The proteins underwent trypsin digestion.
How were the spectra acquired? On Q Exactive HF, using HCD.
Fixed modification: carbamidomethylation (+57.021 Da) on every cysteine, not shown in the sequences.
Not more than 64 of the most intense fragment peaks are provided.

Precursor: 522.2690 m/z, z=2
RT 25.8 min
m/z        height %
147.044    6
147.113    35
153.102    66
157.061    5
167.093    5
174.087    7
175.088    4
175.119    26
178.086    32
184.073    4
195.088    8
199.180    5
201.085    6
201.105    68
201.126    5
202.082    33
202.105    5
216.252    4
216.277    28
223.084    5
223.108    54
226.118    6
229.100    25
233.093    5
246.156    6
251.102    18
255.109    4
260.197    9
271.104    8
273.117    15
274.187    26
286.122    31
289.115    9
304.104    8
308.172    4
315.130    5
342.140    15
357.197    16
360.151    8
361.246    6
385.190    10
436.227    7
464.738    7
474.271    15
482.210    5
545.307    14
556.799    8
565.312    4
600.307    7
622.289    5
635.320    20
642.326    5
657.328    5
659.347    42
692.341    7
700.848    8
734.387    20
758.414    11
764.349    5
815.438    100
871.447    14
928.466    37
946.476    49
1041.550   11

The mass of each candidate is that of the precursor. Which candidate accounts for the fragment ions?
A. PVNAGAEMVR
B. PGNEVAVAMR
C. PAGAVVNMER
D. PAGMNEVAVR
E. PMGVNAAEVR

Answer: E, PMGVNAAEVR. Matched fragment ions of the b and y series: 3 for A, 2 for B, 3 for C, 4 for D and 11 for E.

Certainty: very high
Annotation:
m/z 175.119: y1
m/z 274.187: y2
m/z 474.271: y4
m/z 545.307: y5
m/z 659.347: y6
m/z 758.414: y7
m/z 815.438: y8
m/z 946.476: y9
m/z 229.100: b2
m/z 286.122: b3
m/z 385.190: b4
m/z 642.326: y6-NH3
m/z 928.466: y9-H2O
m/z 464.738: y9-H2O²⁺
m/z 482.210: b5-NH3
m/z 201.105: a2
m/z 357.197: a4
m/z 201.085: internal AE